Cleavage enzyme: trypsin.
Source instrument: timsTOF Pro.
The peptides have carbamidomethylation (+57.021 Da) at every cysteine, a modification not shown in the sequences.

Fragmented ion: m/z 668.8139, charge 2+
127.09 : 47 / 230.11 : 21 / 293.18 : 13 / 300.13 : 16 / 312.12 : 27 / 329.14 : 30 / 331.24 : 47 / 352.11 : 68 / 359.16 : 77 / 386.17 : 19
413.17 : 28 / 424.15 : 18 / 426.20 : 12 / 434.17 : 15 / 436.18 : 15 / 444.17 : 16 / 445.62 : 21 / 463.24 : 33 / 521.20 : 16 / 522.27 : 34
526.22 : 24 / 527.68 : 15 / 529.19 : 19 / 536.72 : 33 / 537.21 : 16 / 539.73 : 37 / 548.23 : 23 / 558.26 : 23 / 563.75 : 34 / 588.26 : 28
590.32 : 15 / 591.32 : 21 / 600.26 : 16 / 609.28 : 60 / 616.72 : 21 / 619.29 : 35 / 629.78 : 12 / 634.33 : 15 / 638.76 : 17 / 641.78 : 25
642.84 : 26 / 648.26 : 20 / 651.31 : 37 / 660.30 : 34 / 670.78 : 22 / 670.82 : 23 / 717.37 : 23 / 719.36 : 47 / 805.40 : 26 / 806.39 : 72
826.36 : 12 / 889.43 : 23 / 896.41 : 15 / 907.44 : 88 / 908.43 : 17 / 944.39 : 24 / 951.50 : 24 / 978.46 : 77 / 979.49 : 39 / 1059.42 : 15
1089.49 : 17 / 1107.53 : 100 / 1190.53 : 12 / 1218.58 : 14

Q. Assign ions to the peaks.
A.
590.32  y5
719.36  y6
806.39  y7
907.44  y8
978.46  y9
1107.53  y10
230.11  b2
359.16  b3
1190.53  b11
889.43  y8-H2O
1089.49  y10-H2O
609.28  y11-H2O++
413.17  b4-NH3
600.26  b6-H2O
1059.42  b10-H2O
660.30  parent-NH3++
329.14  int. QEA

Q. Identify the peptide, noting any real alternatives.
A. TQEATSEDSQLK
Confidence in the match: 99%

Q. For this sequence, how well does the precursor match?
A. A theoretical m/z of 668.8150 puts the error at -1.6 ppm.

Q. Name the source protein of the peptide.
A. Microtubule associated protein 4 (MAP4, A0AC11D9J4), residues 548 to 559; number of other genes with the same peptide: 1.